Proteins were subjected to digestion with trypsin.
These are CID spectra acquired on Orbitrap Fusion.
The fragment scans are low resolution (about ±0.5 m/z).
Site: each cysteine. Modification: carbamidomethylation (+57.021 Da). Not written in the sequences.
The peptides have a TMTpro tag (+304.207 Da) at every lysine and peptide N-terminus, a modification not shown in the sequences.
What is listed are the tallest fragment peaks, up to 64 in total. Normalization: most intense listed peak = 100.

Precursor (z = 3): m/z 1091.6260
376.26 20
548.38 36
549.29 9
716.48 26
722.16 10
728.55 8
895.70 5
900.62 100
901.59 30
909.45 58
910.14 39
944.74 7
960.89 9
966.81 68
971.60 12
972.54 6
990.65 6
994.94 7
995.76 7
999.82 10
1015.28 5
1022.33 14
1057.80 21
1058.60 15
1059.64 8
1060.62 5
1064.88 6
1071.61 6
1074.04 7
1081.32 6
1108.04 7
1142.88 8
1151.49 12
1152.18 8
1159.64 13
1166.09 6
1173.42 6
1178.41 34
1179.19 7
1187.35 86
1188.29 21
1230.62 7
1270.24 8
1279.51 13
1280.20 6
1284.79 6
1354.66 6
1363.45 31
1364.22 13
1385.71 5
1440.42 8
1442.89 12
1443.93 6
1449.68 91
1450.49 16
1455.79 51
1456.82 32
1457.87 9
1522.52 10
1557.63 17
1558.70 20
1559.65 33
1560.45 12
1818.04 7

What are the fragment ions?
548.38 = y2, 716.48 = y4, 900.62 = y6, 971.60 = y7, 1058.60 = y8, 1159.64 = y9, 1230.62 = y10, 1455.79 = y12, 728.55 = y12 2+, 944.74 = y13 2+, 1081.32 = y16 2+, 1449.68 = y23 2+, 966.81 = y23 3+, 376.26 = b1, 1284.79 = b10, 1385.71 = b11, 1818.04 = b12, 909.45 = b12 2+, 1022.33 = b14 2+, 1057.80 = b15 2+, 1108.04 = b16 2+, 1151.49 = b17 2+, 1187.35 = b18 2+, 1279.51 = b20 2+, 1363.45 = b22 2+, 1440.42 = y23-H2O 2+, 1142.88 = b17-H2O 2+, 1178.41 = b18-H2O 2+, 1270.24 = b20-H2O 2+, 960.89 = y23-H2O 3+ or y23-NH3 3+, 549.29 = y2 isotope, 901.59 = y6 isotope, 972.54 = y7 isotope, 1059.64 = y8 isotope, 1456.82 = y12 isotope

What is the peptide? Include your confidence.
APPTLQAETATKPQATSAPSPAPK - 99%

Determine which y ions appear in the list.
y2, y4, y6, y7, y8, y9, y10, y12, y13, y16 and y23.

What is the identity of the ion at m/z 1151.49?
The ion b17 2+ accounts for m/z 1151.49: the first 17 residues (APPTLQAETATKPQATS), charge 2+.

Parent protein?
Nuclear envelope pore membrane protein POM 121 (POM121, Q96HA1), residues 678 to 701; it is shared, with other genes numbering 1.

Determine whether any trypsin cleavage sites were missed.
It has none.